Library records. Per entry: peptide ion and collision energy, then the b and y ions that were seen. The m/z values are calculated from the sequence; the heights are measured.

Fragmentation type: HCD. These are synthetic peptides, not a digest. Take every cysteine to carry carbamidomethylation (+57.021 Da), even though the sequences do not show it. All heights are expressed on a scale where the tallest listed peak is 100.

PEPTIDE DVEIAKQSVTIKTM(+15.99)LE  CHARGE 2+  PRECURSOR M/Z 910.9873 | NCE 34
148.060 (4%) <y1>
215.103 (47%) <b2>
261.145 (5%) <y2>
344.145 (100%) <b3>
408.180 (6%) <y3>
457.229 (27%) <b4>
509.228 (6%) <y4>
528.266 (12%) <b5>
536.288 (1%) <b10(2+)>
637.323 (22%) <y5>
647.358 (3%) <y11(2+)>
656.361 (3%) <b6>
682.876 (3%) <y12(2+)>
707.401 (5%) <b13(2+)>
739.418 (2%) <y13(2+)>
750.407 (4%) <y6>
780.919 (2%) <b14(2+)>
784.420 (10%) <b7>
803.940 (2%) <y14(2+)>
851.454 (7%) <y7>
871.452 (5%) <b8>
950.523 (3%) <y8>
970.520 (4%) <b9>
1037.555 (6%) <y9>
1071.568 (2%) <b10>
1165.613 (3%) <y10>
1184.652 (1%) <b11>
1293.708 (2%) <y11>
1364.745 (2%) <y12>

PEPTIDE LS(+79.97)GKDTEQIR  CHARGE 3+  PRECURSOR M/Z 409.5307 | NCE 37
175.119 (41%) <y1>
288.203 (14%) <y2>
416.262 (30%) <y3>
445.241 (4%) <y7(2+)>
545.304 (22%) <y4>
646.352 (59%) <y5>
761.379 (100%) <y6>
889.474 (2%) <y7>

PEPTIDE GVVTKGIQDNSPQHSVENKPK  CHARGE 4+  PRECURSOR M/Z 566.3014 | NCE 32
147.113 (4%) <y1>
157.097 (38%) <b2>
244.166 (24%) <y2>
256.166 (5%) <b3>
372.261 (5%) <y3>
388.544 (1%) <y10(3+)>
469.756 (10%) <y8(2+)>
486.303 (6%) <y4>
542.330 (2%) <b6>
582.312 (23%) <y10(2+)>
615.346 (4%) <y5>
625.828 (12%) <y11(2+)>
635.997 (25%) <y17(3+)>
655.414 (3%) <b7>
669.680 (48%) <y18(3+)>
673.680 (1%) <b19(3+)>
682.849 (15%) <y12(2+)>
702.703 (100%) <y19(3+)>
714.414 (6%) <y6>
740.363 (16%) <y13(2+)>
801.446 (12%) <y7>
804.392 (12%) <y14(2+)>
860.934 (5%) <y15(2+)>
889.445 (35%) <y16(2+)>
938.505 (7%) <y8>
953.492 (8%) <y17(2+)>
1004.016 (2%) <y18(2+)>
1163.617 (3%) <y10>

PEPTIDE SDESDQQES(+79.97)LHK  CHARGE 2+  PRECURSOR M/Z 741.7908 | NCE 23
147.113 (2%) <y1>
203.066 (3%) <b2>
284.172 (2%) <y2>
332.109 (4%) <b3>
419.141 (2%) <b4>
534.168 (3%) <b5>
564.254 (5%) <y4>
576.240 (5%) <y9(2+)>
640.761 (7%) <y10(2+)>
662.226 (1%) <b6>
693.297 (100%) <y5>
821.355 (2%) <y6>
919.328 (2%) <b8>
949.414 (3%) <y7>
1064.441 (2%) <y8>
1336.469 (4%) <b11>

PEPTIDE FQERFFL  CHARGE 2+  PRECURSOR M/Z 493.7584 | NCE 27
132.102 (57%) <y1>
276.134 (20%) <b2>
279.170 (15%) <y2>
354.677 (4%) <b5(2+)>
561.278 (11%) <b4>
582.340 (10%) <y4>
708.346 (25%) <b5>
711.382 (100%) <y5>
839.441 (44%) <y6>
855.415 (28%) <b6>

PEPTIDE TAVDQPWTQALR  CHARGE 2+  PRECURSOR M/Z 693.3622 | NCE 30
173.092 (29%) <b2>
175.119 (4%) <y1>
272.160 (9%) <b3>
288.203 (2%) <y2>
359.240 (5%) <y3>
387.187 (8%) <b4>
436.243 (8%) <y7(2+)>
487.299 (4%) <y4>
500.272 (1%) <y8(2+)>
515.246 (5%) <b5>
588.346 (8%) <y5>
774.426 (8%) <y6>
871.478 (100%) <y7>
999.537 (14%) <y8>
1098.521 (1%) <b10>
1114.564 (31%) <y9>
1213.632 (8%) <y10>

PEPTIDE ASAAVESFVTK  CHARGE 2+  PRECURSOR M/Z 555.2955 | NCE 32
147.113 (9%) <y1>
159.076 (37%) <b2>
230.114 (41%) <b3>
248.160 (27%) <y2>
301.151 (42%) <b4>
347.229 (15%) <y3>
400.219 (6%) <b5>
405.224 (12%) <y7(2+)>
440.742 (2%) <y8(2+)>
476.261 (2%) <y9(2+)>
494.297 (10%) <y4>
529.262 (1%) <b6>
581.329 (39%) <y5>
710.372 (100%) <y6>
809.440 (91%) <y7>
880.477 (64%) <y8>
951.515 (33%) <y9>
1038.547 (5%) <y10>

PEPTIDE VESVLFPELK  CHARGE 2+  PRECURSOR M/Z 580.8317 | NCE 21
147.113 (2%) <y1>
229.118 (71%) <b2>
260.197 (3%) <y2>
316.150 (13%) <b3>
415.219 (10%) <b4>
466.776 (4%) <y8(2+)>
486.292 (26%) <y4>
528.303 (13%) <b5>
531.297 (3%) <y9(2+)>
633.361 (39%) <y5>
675.371 (6%) <b6>
746.445 (47%) <y6>
845.513 (12%) <y7>
901.467 (1%) <b8>
932.545 (100%) <y8>
1061.588 (7%) <y9>

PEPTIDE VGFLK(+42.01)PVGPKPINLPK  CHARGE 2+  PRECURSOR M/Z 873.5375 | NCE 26
147.113 (1%) <y1>
244.166 (29%) <y2>
304.166 (8%) <b3>
357.250 (3%) <y3>
417.250 (9%) <b4>
469.279 (1%) <b9(2+)>
471.293 (5%) <y4>
580.364 (16%) <y11(2+)>
587.355 (27%) <b5>
665.416 (16%) <y12(2+)>
681.429 (6%) <y6>
684.408 (5%) <b6>
695.416 (1%) <b13(2+)>
721.958 (7%) <y13(2+)>
751.958 (4%) <b14(2+)>
783.476 (6%) <b7>
795.492 (7%) <y14(2+)>
824.003 (6%) <y15(2+)>
906.577 (6%) <y8>
963.599 (12%) <y9>
1062.667 (4%) <y10>
1065.646 (2%) <b10>
1159.720 (100%) <y11>
1275.782 (1%) <b12>
1329.825 (6%) <y12>
1389.825 (3%) <b13>
1502.909 (16%) <b14>

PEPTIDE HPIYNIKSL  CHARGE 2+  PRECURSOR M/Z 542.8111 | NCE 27
110.071 (58%) <imm H>
132.102 (7%) <y1>
219.134 (46%) <y2>
235.119 (40%) <b2>
313.158 (1%) <b5(2+)>
347.229 (23%) <y3>
348.203 (6%) <b3>
433.748 (4%) <b7(2+)>
460.313 (3%) <y4>
474.282 (59%) <y8(2+)>
477.264 (39%) <b8(2+)>
511.266 (6%) <b4>
574.356 (6%) <y5>
625.309 (32%) <b5>
737.419 (25%) <y6>
738.393 (100%) <b6>
850.503 (14%) <y7>
866.488 (22%) <b7>
947.556 (43%) <y8>

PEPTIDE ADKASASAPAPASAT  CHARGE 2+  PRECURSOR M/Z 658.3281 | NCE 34
120.066 (30%) <y1>
187.071 (4%) <b2>
191.103 (24%) <y2>
278.135 (11%) <y3>
315.166 (11%) <b3>
349.172 (4%) <y4>
351.674 (3%) <b8(2+)>
386.203 (27%) <b4>
400.201 (15%) <b9(2+)>
435.719 (11%) <b10(2+)>
446.225 (100%) <y5>
473.235 (15%) <b5>
484.246 (16%) <b11(2+)>
517.262 (6%) <y6>
519.764 (5%) <b12(2+)>
544.273 (18%) <b6>
563.280 (2%) <b13(2+)>
614.314 (18%) <y7>
631.305 (14%) <b7>
685.352 (8%) <y8>
702.342 (38%) <b8>
772.384 (1%) <y9>
799.394 (9%) <b9>
843.421 (2%) <y10>
870.432 (54%) <b10>
967.484 (2%) <b11>
1038.521 (7%) <b12>
1125.553 (4%) <b13>